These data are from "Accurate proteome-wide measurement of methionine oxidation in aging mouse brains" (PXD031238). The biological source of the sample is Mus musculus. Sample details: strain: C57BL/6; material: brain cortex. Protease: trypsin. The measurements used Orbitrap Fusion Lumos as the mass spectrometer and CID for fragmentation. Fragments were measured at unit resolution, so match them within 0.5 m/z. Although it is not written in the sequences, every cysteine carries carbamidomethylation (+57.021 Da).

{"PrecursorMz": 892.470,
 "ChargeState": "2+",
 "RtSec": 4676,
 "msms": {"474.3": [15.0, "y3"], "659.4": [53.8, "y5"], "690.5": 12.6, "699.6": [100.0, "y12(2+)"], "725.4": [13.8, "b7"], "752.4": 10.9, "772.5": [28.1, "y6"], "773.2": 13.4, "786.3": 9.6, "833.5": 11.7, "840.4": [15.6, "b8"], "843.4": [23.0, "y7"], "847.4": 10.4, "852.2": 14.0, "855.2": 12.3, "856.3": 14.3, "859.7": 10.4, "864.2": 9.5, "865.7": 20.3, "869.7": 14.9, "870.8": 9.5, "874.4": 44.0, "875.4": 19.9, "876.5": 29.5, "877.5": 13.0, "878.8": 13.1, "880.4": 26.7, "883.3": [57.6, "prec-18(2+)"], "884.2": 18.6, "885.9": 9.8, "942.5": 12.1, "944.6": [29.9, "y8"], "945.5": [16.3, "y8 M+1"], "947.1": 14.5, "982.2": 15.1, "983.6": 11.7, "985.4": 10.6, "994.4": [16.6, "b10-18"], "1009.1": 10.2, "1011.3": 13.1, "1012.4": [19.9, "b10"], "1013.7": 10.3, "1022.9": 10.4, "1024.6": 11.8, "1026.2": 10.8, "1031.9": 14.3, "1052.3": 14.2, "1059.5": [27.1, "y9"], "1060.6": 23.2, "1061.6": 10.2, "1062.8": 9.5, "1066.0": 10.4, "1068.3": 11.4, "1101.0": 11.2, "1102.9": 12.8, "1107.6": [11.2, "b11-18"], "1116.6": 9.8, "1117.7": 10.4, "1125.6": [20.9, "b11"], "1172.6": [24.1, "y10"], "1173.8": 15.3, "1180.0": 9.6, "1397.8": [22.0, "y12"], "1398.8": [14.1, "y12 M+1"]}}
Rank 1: LTGDPQLDTAIGQWLR
Posterior probability: 0.99
Formula: C79H126N22O25
Calculated monoisotopic mass: 1782.9264 Da
Bonds covered: 8 of 15
Source protein: Glucose 1,6-bisphosphate synthase (Pgm2l1, Q8CAA7)
Residues: 19-34
Species: Mus musculus
Precursor neutral mass: 1782.925 Da
Termini: one end was not made by the enzyme